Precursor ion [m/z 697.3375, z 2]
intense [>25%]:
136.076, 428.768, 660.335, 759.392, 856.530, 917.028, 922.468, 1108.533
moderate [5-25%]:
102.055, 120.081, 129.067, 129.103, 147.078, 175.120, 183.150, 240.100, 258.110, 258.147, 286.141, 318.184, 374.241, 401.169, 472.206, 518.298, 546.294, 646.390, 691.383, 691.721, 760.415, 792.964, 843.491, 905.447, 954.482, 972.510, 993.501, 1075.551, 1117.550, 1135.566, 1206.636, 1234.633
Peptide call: DGLDAYVNGDVQK - 99%
Monoisotopic mass: 1392.6521 Da | Precursor error: +6.0 ppm | Bonds covered: 6 of 12 | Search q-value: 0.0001 | Protein match: Phosphate-specific transport system accessory protein PhoU (SAMN02745219_00663, A0A1M6CFH1) | Residues: 135-147 | Measured neutral mass: 1392.660 Da
Peak assignments:
y(1)-H2O 129.103
imm Y 136.076
a(3) 258.147
b(3) 286.141
y(3) 374.241
b(4) 401.169
b(5) 472.206
y(5) 546.294
y(6) 660.335
y(8)-NH3 905.447
y(8) 922.468
y(9) 993.501
y(10) 1108.533

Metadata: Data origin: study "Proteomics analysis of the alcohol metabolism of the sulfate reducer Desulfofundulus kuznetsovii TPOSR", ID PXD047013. In terms of species, the sample is from Desulfofundulus sp. TPOSR. Conditions of this sample: strain: TPOSR (DSM 110707); genome: GCF_011393055.1; material: cells; treatment: lactate (20 mM) as electron donor; time: mid-exponential phase. Cleavage enzyme: trypsin. Mass spectrometer: Orbitrap Exploris 480. Fragmentation method: HCD.